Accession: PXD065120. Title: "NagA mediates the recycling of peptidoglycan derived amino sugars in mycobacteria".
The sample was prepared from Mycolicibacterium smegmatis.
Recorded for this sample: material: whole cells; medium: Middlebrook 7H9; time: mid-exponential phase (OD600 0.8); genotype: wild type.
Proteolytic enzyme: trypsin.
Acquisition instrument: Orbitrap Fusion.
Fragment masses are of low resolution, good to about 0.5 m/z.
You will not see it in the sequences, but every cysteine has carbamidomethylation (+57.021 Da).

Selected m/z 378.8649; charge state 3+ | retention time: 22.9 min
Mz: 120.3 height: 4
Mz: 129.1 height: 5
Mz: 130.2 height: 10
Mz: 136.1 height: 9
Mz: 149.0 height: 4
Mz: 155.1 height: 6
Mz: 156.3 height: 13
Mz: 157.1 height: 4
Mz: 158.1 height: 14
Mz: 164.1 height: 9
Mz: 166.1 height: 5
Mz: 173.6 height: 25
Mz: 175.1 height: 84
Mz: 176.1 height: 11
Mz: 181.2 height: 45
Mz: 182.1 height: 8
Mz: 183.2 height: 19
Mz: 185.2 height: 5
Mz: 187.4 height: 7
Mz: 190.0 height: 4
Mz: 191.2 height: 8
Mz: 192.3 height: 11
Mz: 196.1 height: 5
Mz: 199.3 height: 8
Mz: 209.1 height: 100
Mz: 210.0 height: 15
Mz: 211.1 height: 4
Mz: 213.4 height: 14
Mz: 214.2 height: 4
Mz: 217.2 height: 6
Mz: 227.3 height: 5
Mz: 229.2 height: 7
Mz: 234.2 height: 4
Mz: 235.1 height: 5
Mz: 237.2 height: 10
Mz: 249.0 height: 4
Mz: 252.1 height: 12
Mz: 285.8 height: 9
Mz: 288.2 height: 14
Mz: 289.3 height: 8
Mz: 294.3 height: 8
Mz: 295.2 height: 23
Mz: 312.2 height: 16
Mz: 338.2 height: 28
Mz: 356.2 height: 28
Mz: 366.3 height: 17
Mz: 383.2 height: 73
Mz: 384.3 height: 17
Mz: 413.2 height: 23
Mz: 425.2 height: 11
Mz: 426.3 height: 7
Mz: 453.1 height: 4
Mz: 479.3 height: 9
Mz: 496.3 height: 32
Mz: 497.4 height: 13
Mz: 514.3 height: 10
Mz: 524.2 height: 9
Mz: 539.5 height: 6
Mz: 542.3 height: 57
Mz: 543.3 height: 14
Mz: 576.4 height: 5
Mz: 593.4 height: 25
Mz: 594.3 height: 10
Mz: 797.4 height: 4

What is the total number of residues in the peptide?
It has 10 residues.

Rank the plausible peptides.
1) HAFGEPIAHR (confidence 99%)

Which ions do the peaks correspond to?
y1 = 175.1, y2 = 312.2, y3 = 383.2, y3++ = 192.3, y4 = 496.3, y5 = 593.4, b2 = 209.1, b3 = 356.2, b4 = 413.2, b5 = 542.3, y1-NH3 = 158.1, y2-NH3 = 295.2, y4-NH3 = 479.3, y5-NH3 = 576.4, b3-H2O = 338.2, b5-H2O = 524.2, a2 = 181.2, y3 isotope = 384.3, y4 isotope = 497.4, b5 isotope = 543.3, y5 isotope = 594.3

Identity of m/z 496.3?
The signal at m/z 496.3 corresponds to y4, namely the last 4 residues (IAHR), charge 1+.

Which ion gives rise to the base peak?
mz=209.1; ion=b2; description=the first 2 residues (HA), charge 1+